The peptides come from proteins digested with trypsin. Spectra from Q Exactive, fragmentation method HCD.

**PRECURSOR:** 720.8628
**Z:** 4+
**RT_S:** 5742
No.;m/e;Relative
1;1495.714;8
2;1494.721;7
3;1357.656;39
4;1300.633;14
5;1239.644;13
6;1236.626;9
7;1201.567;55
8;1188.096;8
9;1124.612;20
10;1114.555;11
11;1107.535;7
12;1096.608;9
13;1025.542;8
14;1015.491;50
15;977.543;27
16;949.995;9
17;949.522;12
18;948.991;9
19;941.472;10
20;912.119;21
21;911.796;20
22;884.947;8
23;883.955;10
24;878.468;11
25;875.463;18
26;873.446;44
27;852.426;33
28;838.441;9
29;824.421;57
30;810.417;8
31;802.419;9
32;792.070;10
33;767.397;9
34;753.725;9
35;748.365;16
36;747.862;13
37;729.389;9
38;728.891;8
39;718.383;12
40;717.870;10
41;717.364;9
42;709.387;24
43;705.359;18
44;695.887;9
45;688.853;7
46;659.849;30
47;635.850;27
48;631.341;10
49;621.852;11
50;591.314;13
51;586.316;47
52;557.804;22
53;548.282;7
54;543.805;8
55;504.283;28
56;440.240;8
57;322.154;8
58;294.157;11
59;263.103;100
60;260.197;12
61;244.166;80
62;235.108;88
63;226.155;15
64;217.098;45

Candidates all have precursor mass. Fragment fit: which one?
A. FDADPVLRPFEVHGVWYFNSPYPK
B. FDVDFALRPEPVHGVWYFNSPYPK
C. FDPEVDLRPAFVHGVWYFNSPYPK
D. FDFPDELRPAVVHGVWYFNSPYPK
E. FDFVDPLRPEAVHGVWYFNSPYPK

Chosen: D (FDFPDELRPAVVHGVWYFNSPYPK). Matches among the b and y ions: 15 for A, 16 for B, 15 for C, 18 for D and 16 for E.

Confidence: 0.99
Interpreted peaks:
226.155 → y(2)-H2O
235.108 → a(2)
244.166 → y(2)
263.103 → b(2)
294.157 → int(VHG)
504.283 → y(4)
591.314 → y(5)
705.359 → y(6)
747.862 → y(12)²⁺
748.365 → y(12)²⁺ 13C
753.725 → y(19)³⁺
792.070 → y(20)³⁺
824.421 → y(21)³⁺
852.426 → y(7)
873.446 → y(22)³⁺
911.796 → y(23)³⁺
912.119 → b(23)³⁺
1015.491 → y(8)
1201.567 → y(9)
1300.633 → y(10)
1357.656 → y(11)
1494.721 → y(12)
1495.714 → y(12) 13C